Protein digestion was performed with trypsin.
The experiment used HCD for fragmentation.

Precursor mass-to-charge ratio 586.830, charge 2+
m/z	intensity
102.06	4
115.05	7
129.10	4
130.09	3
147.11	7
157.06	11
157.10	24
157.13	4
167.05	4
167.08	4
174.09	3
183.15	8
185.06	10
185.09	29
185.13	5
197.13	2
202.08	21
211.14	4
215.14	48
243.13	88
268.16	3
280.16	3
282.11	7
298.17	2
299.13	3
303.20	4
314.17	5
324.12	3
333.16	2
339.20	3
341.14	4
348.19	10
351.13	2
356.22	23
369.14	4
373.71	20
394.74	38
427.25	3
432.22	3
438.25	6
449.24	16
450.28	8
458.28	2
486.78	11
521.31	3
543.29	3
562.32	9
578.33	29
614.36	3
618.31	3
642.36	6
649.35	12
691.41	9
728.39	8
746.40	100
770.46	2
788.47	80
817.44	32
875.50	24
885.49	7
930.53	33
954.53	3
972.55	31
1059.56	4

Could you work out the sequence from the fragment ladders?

In neutral form, the 2+ precursor at m/z 586.830 has a mass of 1171.645 Da.

The y series goes from the C-terminus, and its starting value is water plus a proton (19.018):
y1 147.11: +128.09 = K
y ion 348.19: +201.08 = a mass that would fit N + S
y ion 449.24: +101.05 = T
y ion 562.32: +113.08 = L/I
y ion 649.35: +87.03 = S
y ion 746.40: +97.05 = P
y ion 817.44: +71.04 = A
y ion 930.53: +113.09 = L/I
y ion 1059.56: +129.03 = E
Gap between the last y ion and the whole peptide (MH+): 113.09 = L/I

The b ladder begins at 1.007 (a proton) and is read from the N-terminus:
b2 243.13: +242.12 = a mass that would fit E + L/I, or K + N
b3 356.22: +113.09 = L/I
b4 427.25: +71.03 = A

These singly charged ions give only part of the sequence: LELAPSLT(201.08 Da)K. Any L could be I.

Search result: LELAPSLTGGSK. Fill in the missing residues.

The gap of 201.08 is GGS, calculated 201.075.
Peptide mass: 1171.645 Da (calculated).

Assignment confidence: almost certain
Ion assignments: 746.40 = y8, 243.13 = b2, 215.14 = a2, 930.53 = y10, 817.44 = y9, 185.09 = internal-PS, 157.10 = internal-PS-CO, 356.22 = b3, 373.71 = y8^2+, 449.24 = y5, 649.35 = y7, 348.19 = y4, 562.32 = y6, 728.39 = y8-H2O, 147.11 = y1, 115.05 = internal-GG, 185.13 = internal-LA, 314.17 = internal-ELA, 102.06 = immonium E, 157.13 = internal-LA-CO, 1059.56 = y11, 129.10 = y1-H2O, 167.08 = internal-PS-H2O, 427.25 = b4, 280.16 = internal-PSL-H2O, 130.09 = y1-NH3, 298.17 = internal-PSL
Likely co-fragmented peptide: SNPSPIGAFGVK (2+, m/z 587.31): 202.08 = b2, 299.13 = b3, 303.20 = y3, 521.31 = y5, 578.33 = y6, 691.41 = y7, 788.47 = y8, 875.50 = y9, 972.55 = y10